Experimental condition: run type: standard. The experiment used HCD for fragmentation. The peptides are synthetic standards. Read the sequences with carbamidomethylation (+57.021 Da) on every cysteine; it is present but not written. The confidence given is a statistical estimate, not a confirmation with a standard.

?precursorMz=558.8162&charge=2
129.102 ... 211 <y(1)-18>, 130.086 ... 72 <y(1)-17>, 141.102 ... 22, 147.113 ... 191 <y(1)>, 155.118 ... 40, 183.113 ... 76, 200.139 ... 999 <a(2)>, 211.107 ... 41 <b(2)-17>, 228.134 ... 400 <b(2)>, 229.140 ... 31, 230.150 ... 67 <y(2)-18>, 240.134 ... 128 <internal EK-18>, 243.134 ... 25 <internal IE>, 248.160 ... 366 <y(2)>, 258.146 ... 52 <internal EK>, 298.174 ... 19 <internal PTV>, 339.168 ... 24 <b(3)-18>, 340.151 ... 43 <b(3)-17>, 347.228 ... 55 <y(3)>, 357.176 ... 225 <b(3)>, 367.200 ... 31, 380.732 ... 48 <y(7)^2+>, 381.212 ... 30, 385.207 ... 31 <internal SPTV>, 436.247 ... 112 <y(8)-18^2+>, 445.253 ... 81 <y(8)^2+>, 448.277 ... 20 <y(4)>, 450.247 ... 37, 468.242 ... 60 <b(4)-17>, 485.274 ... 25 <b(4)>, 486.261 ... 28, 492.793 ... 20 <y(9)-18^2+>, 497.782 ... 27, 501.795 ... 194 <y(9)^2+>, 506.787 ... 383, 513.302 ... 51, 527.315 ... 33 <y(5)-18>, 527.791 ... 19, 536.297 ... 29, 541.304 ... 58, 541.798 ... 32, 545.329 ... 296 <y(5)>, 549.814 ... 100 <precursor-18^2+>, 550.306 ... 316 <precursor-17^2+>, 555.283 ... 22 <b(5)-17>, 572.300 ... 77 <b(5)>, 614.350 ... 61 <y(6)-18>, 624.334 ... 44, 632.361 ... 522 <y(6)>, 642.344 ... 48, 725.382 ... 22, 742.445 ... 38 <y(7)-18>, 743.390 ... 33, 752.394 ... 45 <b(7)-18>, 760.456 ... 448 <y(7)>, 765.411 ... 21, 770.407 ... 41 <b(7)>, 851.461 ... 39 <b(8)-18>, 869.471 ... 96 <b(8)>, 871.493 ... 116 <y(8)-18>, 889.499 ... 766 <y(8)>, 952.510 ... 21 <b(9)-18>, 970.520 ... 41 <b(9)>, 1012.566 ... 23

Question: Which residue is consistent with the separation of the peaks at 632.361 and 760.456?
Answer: Subtraction gives 128.095, which matches the residue mass of lysine (K) (128.095).

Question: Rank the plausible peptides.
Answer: NIEKSPTVTK
Chance of being right: 0.99
Other possibilities: -

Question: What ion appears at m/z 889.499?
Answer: The m/z 889.499 peak is y(8), meaning the last 8 residues (EKSPTVTK), charge 1+.